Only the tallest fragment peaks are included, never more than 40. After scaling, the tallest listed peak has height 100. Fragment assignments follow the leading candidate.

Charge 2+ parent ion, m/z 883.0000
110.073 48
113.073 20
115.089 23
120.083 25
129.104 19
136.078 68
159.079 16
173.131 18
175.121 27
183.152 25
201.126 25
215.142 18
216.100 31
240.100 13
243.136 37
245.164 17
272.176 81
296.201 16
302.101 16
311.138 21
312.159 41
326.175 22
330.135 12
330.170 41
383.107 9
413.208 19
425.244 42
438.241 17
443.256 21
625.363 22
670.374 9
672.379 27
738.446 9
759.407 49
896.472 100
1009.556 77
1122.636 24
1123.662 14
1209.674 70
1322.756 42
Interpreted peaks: 175.121 [y1]; 272.176 [y2]; 672.379 [y6]; 759.407 [y7]; 896.472 [y8]; 1009.556 [y9]; 1122.636 [y10]; 1209.674 [y11]; 1322.756 [y12]; 243.136 [b2]; 330.170 [b3]; 443.256 [b4]; 312.159 [b3-H2O]; 425.244 [b4-H2O]; 625.363 [b6-H2O]; 738.446 [b7-H2O]; 215.142 [a2]; 173.131 [internal SI-CO]; 201.126 [internal SI]; 110.073 [imm. H]
Sequence: LESIISIIHSSLAEPR
Assignment confidence: 99%
Modifications: none
Elemental formula: C78H133N21O25
Calculated monoisotopic mass: 1763.9781 Da
Precursor error: +4.1 ppm
Intensity explained: 67%
Backbone bonds with an ion: 11 of 15
Source protein: Fatty acid synthase (FASN, P49327)
Position in protein: 2490-2505
Taxon: Homo sapiens
Order taken from the database: L1-E2, S11-E14

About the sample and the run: Biological source: Homo sapiens. Fragmentation by HCD.